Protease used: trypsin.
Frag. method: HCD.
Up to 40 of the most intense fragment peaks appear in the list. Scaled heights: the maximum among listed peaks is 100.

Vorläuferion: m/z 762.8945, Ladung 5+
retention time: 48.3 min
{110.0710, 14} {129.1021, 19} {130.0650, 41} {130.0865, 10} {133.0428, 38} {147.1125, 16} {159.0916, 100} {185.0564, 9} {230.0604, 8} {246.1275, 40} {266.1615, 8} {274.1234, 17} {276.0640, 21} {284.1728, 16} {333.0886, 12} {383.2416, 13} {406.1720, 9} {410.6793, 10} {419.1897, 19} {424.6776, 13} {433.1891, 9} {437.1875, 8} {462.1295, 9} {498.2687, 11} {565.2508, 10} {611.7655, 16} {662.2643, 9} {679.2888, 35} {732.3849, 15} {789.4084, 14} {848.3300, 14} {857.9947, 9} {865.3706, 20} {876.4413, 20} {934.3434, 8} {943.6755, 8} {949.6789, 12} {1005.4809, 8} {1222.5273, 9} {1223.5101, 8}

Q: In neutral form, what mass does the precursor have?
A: 3809.436 Da, which is the difference m/z − 1.00728 multiplied by 5.

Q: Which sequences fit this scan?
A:
1. C[+57.0215]IYQNWVC[+57.0215]DGEDDC[+57.0215]KDNGDEDGC[+57.0215]ESGPHDVHK (0.99)

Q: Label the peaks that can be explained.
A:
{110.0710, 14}[immonium H] {129.1021, 19}[y1-H2O] {130.0650, 41}[unassigned] {130.0865, 10}[y1-NH3] {133.0428, 38}[a1] {147.1125, 16}[y1] {159.0916, 100}[immonium W] {185.0564, 9}[unassigned] {230.0604, 8}[unassigned] {246.1275, 40}[a2] {266.1615, 8}[y2-H2O] {274.1234, 17}[b2] {276.0640, 21}[int C[+57.0215]D] {284.1728, 16}[y2] {333.0886, 12}[int C[+57.0215]DG] {383.2416, 13}[y3] {406.1720, 9}[int YQN] {410.6793, 10}[unassigned] {419.1897, 19}[unassigned] {424.6776, 13}[unassigned] {433.1891, 9}[unassigned] {437.1875, 8}[b3] {462.1295, 9}[int C[+57.0215]DGE] {498.2687, 11}[y4] {565.2508, 10}[b4] {611.7655, 16}[y11²⁺] {662.2643, 9}[b5-NH3] {679.2888, 35}[b5] {732.3849, 15}[y6] {789.4084, 14}[y7] {848.3300, 14}[unassigned] {857.9947, 9}[y23³⁺] {865.3706, 20}[b6] {876.4413, 20}[y8] {934.3434, 8}[unassigned] {943.6755, 8}[unassigned] {949.6789, 12}[y25³⁺] {1005.4809, 8}[y9] {1222.5273, 9}[y11] {1223.5101, 8}[unassigned]

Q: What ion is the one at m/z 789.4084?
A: m/z 789.4084: y7, the last 7 residues (GPHDVHK), charge 1+.

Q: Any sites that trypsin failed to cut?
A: 1 (after K15).

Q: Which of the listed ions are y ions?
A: y1, y2, y3, y4, y6, y7, y8, y9, y11, y23 and y25.